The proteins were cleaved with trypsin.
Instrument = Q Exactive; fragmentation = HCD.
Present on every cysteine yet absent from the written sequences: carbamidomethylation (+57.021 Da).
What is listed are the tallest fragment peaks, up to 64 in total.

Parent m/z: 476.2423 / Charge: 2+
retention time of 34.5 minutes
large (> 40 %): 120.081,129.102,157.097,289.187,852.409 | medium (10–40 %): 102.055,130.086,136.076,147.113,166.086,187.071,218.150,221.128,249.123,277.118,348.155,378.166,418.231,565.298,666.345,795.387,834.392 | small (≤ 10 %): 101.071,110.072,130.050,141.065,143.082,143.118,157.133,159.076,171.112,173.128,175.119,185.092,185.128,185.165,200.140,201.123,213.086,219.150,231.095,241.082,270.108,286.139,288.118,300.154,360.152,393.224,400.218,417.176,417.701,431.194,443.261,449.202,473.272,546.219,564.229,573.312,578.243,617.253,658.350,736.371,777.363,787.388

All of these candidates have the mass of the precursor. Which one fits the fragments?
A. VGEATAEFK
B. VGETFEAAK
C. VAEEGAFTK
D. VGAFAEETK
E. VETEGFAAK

VGETFEAAK, listed as B. Compare the matched b and y ions: 6 for A, 10 for B, 4 for C, 4 for D and 4 for E.

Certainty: confident
Identified fragments: imm E 102.06; imm F 120.08; a2 129.10; y1-NH3 130.09; internal-AA 143.08; y1 147.11; b2 157.10; internal-GE-CO 159.08; internal-GE 187.07; y2-H2O 200.14; y2-NH3 201.12; internal-ET-H2O 213.09; y2 218.15; y2 iso1 219.15; internal-TF-CO 221.13; internal-ET 231.10; internal-TF 249.12; internal-GET-H2O 270.11; internal-FE 277.12; b3 286.14; internal-GET 288.12; y3 289.19; internal-FEA 348.16; internal-ETF 378.17; y4-H2O 400.22; y8-H2O++ 417.70; y4 418.23; internal-TFEA 449.20; y5 565.30; y6 666.35; y7 795.39; y8-H2O 834.39; y8 852.41